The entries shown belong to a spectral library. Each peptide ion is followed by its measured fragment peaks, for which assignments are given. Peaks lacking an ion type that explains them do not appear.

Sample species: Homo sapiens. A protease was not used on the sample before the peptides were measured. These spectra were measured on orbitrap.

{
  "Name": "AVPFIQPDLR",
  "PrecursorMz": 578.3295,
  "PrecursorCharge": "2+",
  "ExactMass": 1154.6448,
  "ms2": [[84.044, 2, "imm. Q-NH3"], [86.097, 24, "imm. L/I"], [101.072, 1, "imm. Q"], [112.087, 1, "imm. R-NH3"], [120.081, 15, "imm. F"], [143.118, 25, "a(2)"], [171.113, 10, "b(2)"], [175.119, 12, "y(1)"], [217.134, 52, "PF-CO internal"], [242.150, 4, "IQ internal"], [245.129, 59, "PF internal"], [288.203, 62, "y(2)"], [358.212, 16, "PFI internal"], [483.254, 3, "y(4)-NH3"], [486.271, 16, "PFIQ internal"], [500.283, 42, "y(4)"], [610.332, 3, "y(5)-H2O"], [611.310, 7, "y(5)-NH3"], [628.342, 42, "y(5)"], [698.347, 9, "PFIQPD internal"], [741.425, 78, "y(6)"], [888.494, 47, "y(7)"], [985.545, 100, "y(8)"]]
}
Reliability: 99%

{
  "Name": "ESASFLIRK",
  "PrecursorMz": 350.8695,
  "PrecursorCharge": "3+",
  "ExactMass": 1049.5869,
  "ms2": [[84.045, 44, "imm. E-H2O"], [84.081, 8, "imm. K-NH3"], [86.097, 28, "imm. L/I"], [102.056, 11, "a(1)"], [120.081, 46, "imm. F"], [129.103, 6, "y(1)-H2O"], [130.086, 3, "y(1)-NH3"], [147.113, 6, "y(1)"], [159.077, 17, "SA internal"], [199.072, 12, "b(2)-H2O"], [207.113, 41, "SF-CO internal"], [233.165, 8, "FL-CO internal"], [235.108, 14, "SF internal"], [261.160, 36, "FL internal"], [265.196, 9, "y(4)^2+"], [303.214, 10, "y(2)"], [357.140, 3, "b(4)-H2O"], [373.239, 3, "y(6)-H2O^2+"], [399.270, 2, "y(3)-NH3"], [416.298, 49, "y(3)"], [452.275, 2, "y(8)-H2O^2+"], [461.280, 8, "y(8)^2+"], [529.383, 76, "y(4)"], [676.452, 70, "y(5)"], [763.486, 100, "y(6)"], [816.506, 10, "y(7)-H2O"], [834.519, 36, "y(7)"]]
}
Reliability: 99%

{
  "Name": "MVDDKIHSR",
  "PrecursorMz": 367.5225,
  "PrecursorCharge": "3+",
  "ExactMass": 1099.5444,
  "ms2": [[84.081, 15, "imm. K-NH3"], [86.097, 11, "imm. L/I"], [88.040, 19, "imm. D"], [104.053, 88, "imm. M"], [110.072, 10, "imm. H"], [112.087, 8, "imm. R-NH3"], [175.119, 32, "y(1)"], [200.108, 7, "y(3)^2+"], [203.122, 64, "a(2)"], [231.116, 5, "b(2)"], [244.129, 8, "DK internal"], [256.650, 5, "y(4)^2+"], [262.152, 22, "y(2)"], [312.185, 6, "y(5)-NH3^2+"], [320.698, 29, "y(5)^2+"], [359.156, 3, "DDK internal"], [399.210, 82, "y(3)"], [512.295, 64, "y(4)"], [640.390, 14, "y(5)"], [755.417, 72, "y(6)"], [852.430, 18, "y(7)-H2O"], [870.440, 100, "y(7)"], [951.509, 5, "y(8)-H2O"], [969.512, 54, "y(8)"]]
}
Reliability: 99%

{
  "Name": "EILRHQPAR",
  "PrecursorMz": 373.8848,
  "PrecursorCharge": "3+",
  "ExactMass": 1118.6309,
  "ms2": [[84.044, 27, "imm. E-H2O"], [86.097, 36, "imm. L/I"], [101.072, 27, "imm. Q"], [102.056, 10, "a(1)"], [110.072, 27, "imm. H"], [112.087, 9, "imm. R-NH3"], [175.119, 45, "y(1)"], [215.140, 27, "a(2)"], [246.157, 6, "y(2)"], [326.183, 7, "y(3)-NH3"], [343.209, 79, "y(3)"], [430.744, 7, "y(7)-NH3^2+"], [453.257, 21, "y(4)-H2O"], [454.245, 8, "y(4)-NH3"], [471.269, 9, "y(4)"], [494.309, 27, "b(4)-H2O"], [608.326, 18, "y(5)"], [631.369, 28, "b(5)-H2O"], [649.383, 7, "b(5)"], [759.429, 20, "b(6)-H2O"], [764.428, 28, "y(6)"], [877.512, 100, "y(7)"], [990.595, 21, "y(8)"]]
}
Reliability: 99%